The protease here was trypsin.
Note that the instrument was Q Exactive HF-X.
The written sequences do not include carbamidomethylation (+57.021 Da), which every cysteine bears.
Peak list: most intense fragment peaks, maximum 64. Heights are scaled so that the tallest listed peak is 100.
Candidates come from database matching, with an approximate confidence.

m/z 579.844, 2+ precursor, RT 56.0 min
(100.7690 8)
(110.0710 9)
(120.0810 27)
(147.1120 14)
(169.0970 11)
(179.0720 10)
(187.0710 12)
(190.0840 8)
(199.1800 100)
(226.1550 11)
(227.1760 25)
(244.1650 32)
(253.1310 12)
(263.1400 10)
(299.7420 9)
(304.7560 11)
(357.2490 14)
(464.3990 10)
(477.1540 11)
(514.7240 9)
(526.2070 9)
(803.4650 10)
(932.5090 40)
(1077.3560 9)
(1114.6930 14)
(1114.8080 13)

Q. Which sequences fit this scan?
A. LIEMLTTLPK
Reliability: 99%

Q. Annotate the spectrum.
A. 147.1120 -> y_1; 199.1800 -> a_2; 226.1550 -> y_2-H2O; 227.1760 -> b_2; 244.1650 -> y_2; 357.2490 -> y_3; 803.4650 -> y_7; 932.5090 -> y_8

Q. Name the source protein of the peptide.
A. ESX-1 secretion-associated protein EspE (espE, P9WJD3, Mycobacterium tuberculosis), residues 171 to 180.

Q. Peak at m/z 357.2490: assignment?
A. Peak m/z 357.2490 -> y_3: the last 3 residues (LPK), charge 1+.

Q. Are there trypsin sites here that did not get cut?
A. It has none.

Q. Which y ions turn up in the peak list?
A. y1, y2, y3, y7 and y8.